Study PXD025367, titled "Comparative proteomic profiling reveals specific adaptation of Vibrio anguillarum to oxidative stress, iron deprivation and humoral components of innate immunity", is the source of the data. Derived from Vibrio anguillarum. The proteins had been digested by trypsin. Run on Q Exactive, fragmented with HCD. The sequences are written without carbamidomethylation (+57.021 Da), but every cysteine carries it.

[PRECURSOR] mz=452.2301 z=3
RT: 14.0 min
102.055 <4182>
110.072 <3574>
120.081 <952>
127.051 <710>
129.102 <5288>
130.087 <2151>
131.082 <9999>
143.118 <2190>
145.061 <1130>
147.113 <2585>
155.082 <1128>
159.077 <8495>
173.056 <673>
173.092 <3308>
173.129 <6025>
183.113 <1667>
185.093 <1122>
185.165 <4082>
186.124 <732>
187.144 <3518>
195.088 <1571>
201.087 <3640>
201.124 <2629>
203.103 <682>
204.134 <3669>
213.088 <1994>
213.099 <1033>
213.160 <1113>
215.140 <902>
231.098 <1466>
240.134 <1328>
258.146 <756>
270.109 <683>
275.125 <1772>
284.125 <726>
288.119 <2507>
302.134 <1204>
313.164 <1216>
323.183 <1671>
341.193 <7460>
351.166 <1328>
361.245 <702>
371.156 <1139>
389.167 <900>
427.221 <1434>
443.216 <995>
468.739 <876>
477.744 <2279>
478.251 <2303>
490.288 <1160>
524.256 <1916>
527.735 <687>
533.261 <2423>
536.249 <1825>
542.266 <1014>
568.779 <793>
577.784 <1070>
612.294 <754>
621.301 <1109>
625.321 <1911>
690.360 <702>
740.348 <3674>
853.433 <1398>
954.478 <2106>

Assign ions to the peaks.
* 102.06 = immonium E
* 110.07 = immonium H
* 120.08 = immonium F
* 129.10 = y1-H2O
* 130.09 = y1-NH3
* 131.08 = internal SA-CO
* 147.11 = y1
* 159.08 = internal SA
* 173.09 = internal AE-CO
* 173.13 = a2
* 183.11 = b2-H2O
* 186.12 = y2-H2O
* 187.14 = internal TL-CO
* 195.09 = internal HG
* 201.09 = internal AE
* 201.12 = b2
* 203.10 = internal ET-CO
* 204.13 = y2
* 213.09 = internal ET-H2O
* 215.14 = internal TL
* 231.10 = internal ET
* 270.11 = internal SAE-H2O
* 275.13 = internal HH
* 284.13 = internal AET-H2O
* 288.12 = internal SAE
* 302.13 = internal AET
* 313.16 = y5(2+)
* 323.18 = y3-H2O
* 341.19 = y3
* 389.17 = internal SAET
* 427.22 = y7(2+)
* 468.74 = y8-H2O(2+)
* 477.74 = y8(2+)
* 478.25 = y4
* 533.26 = y9-H2O(2+)
* 542.27 = y9(2+)
* 568.78 = y10-H2O(2+)
* 577.78 = y10(2+)
* 612.29 = y11-H2O(2+)
* 621.30 = y11(2+)
* 625.32 = y5
* 740.35 = y6
* 853.43 = y7
* 954.48 = y8

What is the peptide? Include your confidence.
ISAETLDFHHGK 99%

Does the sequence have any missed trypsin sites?
It has none.

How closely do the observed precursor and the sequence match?
The mass error is +0.6 ppm, as the calculated m/z is 452.2298.

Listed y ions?
y1, y2, y3, y4, y5, y6, y7, y8, y9, y10 and y11.